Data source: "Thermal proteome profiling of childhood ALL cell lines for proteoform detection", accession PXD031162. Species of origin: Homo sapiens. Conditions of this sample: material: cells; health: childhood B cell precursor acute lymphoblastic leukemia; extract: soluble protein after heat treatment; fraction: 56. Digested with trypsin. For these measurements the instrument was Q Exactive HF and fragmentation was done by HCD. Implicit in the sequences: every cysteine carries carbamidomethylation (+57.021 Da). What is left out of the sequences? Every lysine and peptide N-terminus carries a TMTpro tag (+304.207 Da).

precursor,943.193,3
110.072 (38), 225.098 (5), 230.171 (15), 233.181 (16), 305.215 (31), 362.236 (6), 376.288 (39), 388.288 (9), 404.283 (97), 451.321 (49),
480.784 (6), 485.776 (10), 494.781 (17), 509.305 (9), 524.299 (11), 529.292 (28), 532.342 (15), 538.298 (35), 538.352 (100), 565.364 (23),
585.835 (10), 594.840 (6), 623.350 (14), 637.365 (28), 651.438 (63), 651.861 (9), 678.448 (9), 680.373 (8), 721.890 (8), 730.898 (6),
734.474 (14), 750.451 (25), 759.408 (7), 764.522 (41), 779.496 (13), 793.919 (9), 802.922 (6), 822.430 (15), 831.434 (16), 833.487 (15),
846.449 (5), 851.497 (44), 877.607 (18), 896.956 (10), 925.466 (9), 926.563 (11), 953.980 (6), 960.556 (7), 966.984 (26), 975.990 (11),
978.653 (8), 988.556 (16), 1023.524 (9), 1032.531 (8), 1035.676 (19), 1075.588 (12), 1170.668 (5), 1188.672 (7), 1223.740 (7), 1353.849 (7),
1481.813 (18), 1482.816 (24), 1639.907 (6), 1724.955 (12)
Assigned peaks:
| m/z | ion |
|---|---|
| 451.321 | y1 +K |
| 538.352 | y2 +S |
| 651.438 | y3 +I |
| 764.522 | y4 +L |
| 877.607 | y5 +L |
| 978.653 | y6 +T |
| 1035.676 | y7 +G |
| 1223.740 | y9 +GM |
| 1639.907 | y15 |
| 362.236 | b1 +G |
| 509.305 | b2 +F |
| 637.365 | b3 +Q |
| 750.451 | b4 +L |
| 851.497 | b5 +T |
| 988.556 | b6 +H |
| 494.781 | b6++ |
| 1075.588 | b7 +S |
| 538.298 | b7++ |
| 1188.672 | b8 +L |
| 594.840 | b8++ |
| 623.350 | b9++ +G |
| 651.861 | b10++ +G |
| 680.373 | b11++ +G |
| 730.898 | b12++ +T |
| 759.408 | b13++ +G |
| 802.922 | b14++ +S |
| 831.434 | b15++ +G |
| 896.956 | b16++ +M |
| 925.466 | b17++ +G |
| 975.990 | b18++ +T |
| 1032.531 | b19++ +L |
| 833.487 | b5-H2O |
| 485.776 | b6-H2O++ |
| 529.292 | b7-H2O++ |
| 1170.668 | b8-H2O |
| 585.835 | b8-H2O++ |
| 721.890 | b12-H2O++ |
| 793.919 | b14-H2O++ |
| 822.430 | b15-H2O++ |
| 966.984 | b18-H2O++ |
| 1023.524 | b19-H2O++ |
| 960.556 | a6 |
| 225.098 | int(HS) |
| 110.072 | immonium H |
| 305.215 | intact tag |
Best hit: GFQLTHSLGGGTGSGMGTLLISK
Probability correct: 50%
Other possibilities: GFQLTHSLGGGTGSGMGTLLLSK 50%
Measured neutral mass: 2826.557 Da